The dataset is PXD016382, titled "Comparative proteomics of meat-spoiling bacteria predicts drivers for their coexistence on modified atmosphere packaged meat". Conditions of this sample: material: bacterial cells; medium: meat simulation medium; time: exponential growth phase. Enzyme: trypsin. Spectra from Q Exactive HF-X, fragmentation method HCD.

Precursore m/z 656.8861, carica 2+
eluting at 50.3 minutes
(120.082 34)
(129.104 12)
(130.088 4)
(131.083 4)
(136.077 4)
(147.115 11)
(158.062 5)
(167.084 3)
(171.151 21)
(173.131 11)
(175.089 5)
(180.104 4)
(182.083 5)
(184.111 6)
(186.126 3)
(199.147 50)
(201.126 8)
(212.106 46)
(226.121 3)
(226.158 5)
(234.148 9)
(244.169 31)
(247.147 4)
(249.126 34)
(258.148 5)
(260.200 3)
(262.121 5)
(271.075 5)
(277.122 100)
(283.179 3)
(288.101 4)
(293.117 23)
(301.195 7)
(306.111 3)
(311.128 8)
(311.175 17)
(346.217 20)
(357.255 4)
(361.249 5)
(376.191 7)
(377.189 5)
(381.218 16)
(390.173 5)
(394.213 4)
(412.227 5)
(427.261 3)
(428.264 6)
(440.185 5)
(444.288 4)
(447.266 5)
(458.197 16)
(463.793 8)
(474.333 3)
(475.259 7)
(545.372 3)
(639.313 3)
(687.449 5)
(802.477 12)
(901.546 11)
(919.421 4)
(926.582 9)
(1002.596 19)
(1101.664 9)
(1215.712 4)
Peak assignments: 147.115: y1+, 260.200: y2+, 361.249: y3+, 474.333: y4+, 545.372: y5+, 687.449: y7+, 802.477: y8+, 901.546: y9+, 1002.596: y10+, 1101.664: y11+, 1215.712: y12+, 212.106: b2+, 311.175: b3+, 412.227: b4+, 129.104: y1-H2O+, 130.088: y1-NH3+, 394.213: b4-H2O+, 184.111: a2+, 283.179: a3+
Hits:
- PNVTVDAAALTLK	90%
Formula: C58H101N15O19 | Theoretical neutral mass: 1311.7398 Da | Mass error: +13.6 ppm | Intensity explained: 26% | Bonds covered: 11 of 12 | Observed mass: 1311.758 Da